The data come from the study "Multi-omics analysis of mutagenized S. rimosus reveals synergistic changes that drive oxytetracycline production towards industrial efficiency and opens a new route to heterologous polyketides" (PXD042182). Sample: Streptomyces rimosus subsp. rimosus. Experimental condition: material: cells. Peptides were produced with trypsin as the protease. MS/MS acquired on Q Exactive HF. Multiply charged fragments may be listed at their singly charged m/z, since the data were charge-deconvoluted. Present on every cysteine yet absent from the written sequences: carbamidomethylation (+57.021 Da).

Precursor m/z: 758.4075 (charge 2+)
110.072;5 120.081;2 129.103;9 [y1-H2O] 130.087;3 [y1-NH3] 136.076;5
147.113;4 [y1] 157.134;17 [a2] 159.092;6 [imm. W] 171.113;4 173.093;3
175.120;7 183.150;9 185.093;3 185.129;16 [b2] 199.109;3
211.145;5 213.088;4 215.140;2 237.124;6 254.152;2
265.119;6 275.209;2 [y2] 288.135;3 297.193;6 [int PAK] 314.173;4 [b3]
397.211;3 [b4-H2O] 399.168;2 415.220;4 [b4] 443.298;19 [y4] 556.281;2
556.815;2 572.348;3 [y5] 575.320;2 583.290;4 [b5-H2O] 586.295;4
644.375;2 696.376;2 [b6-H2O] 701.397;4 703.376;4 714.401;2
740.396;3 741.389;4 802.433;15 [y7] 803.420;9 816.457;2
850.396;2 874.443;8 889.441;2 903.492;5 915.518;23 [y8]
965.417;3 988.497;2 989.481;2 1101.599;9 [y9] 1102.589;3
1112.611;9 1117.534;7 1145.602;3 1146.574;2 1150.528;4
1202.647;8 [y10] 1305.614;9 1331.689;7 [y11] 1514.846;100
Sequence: ALETWLTEEPAKK
How sure: near certain
Formula: C69H110N16O22
Calculated monoisotopic mass: 1514.7981 Da
Precursor mass error: +1.6 ppm
Matched intensity: 37%
Protein: Uncharacterized protein (SRIMR7_21585, A0ABY3Z4Q3)
Residues: 666-678
Organism: Streptomyces rimosus